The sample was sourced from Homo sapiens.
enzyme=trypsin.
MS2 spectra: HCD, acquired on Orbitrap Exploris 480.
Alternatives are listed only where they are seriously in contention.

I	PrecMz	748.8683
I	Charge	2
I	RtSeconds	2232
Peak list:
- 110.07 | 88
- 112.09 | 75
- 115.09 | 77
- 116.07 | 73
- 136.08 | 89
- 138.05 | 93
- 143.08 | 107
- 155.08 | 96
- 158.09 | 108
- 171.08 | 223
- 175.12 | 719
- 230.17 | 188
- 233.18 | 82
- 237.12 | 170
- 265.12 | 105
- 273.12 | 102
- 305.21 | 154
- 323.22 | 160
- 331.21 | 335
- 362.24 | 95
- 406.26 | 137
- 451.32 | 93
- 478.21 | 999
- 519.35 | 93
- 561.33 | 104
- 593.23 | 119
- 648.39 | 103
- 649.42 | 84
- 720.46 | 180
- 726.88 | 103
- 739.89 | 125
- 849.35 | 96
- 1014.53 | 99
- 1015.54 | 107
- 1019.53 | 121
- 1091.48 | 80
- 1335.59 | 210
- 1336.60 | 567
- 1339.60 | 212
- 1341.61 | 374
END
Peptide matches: {"[TMTpro]-TLEQQDGMDR": "high, 99%"}
Calculated mass: 1495.7261 Da; Mass error: -2.7 ppm; Cleavages seen: 6 of 9; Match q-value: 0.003; Source protein: Integrin beta-2 (ITGB2, P05107); Position in protein: 675-684; Observed mass: 1495.722 Da; Order not fixed by the main ion series: G7-D9
Interpreted peaks: 175.12 = y1; 478.21 = y4; 593.23 = y5; 849.35 = y7; 1091.48 = y9; 406.26 = b1; 519.35 = b2; 648.39 = b3; 1019.53 = b6; 158.09 = y1-17; 273.12 = y2-17; 112.09 = imm R-17; 305.21 = cleaved tag